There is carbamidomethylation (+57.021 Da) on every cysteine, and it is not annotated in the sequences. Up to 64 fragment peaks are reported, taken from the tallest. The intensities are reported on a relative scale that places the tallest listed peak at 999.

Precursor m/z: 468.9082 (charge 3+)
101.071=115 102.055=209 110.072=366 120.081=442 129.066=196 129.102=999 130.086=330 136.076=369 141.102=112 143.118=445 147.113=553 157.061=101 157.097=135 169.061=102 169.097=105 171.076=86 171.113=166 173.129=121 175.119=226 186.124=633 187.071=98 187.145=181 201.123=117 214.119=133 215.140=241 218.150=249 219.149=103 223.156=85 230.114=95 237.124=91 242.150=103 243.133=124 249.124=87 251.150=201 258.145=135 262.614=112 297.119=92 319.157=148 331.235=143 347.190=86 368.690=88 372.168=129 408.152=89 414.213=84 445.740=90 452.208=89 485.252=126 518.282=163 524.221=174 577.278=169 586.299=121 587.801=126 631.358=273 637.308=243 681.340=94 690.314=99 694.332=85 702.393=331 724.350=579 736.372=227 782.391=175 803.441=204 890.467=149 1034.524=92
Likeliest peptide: AGIEGSSTAYHLAK
Estimated confidence: 99%
Close rivals: nothing close
Precursor mass error: -1.2 ppm
Matched intensity: 42%
Specificity: one end was not made by the enzyme
Residues whose order the peaks leave open: A1-G2, G5-S6, Y10-H11
Interpreted peaks:
101.071 → a2
102.055 → Imm-E
110.072 → Imm-H
129.066 → b2
129.102 → y1-H2O
130.086 → y1-NH3
136.076 → Imm-Y
147.113 → y1
201.123 → y2-NH3
218.150 → y2
242.150 → b3
331.235 → y3
372.168 → int(AYH)
414.213 → int(YHL)
445.740 → y8^2+
485.252 → int(AYHL)
631.358 → y5
702.393 → y6
803.441 → y7
890.467 → y8
1034.524 → y10

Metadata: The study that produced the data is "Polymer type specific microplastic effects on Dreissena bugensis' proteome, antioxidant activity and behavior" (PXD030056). The sample under study is from Dreissena rostriformis bugensis. Digestive gland lysed in urea/thiourea/CHAPS buffer, sonicated, reduced, alkylated and trypsin-digested in solution; nano-LC on PepMap C18 (50 cm) with 170 min gradient; Q Exactive HF-X data-dependent acquisition, top 15. Sample details: material: digestive gland. Protein cleavage by trypsin. Measurements were performed with Q Exactive HF-X as the instrument.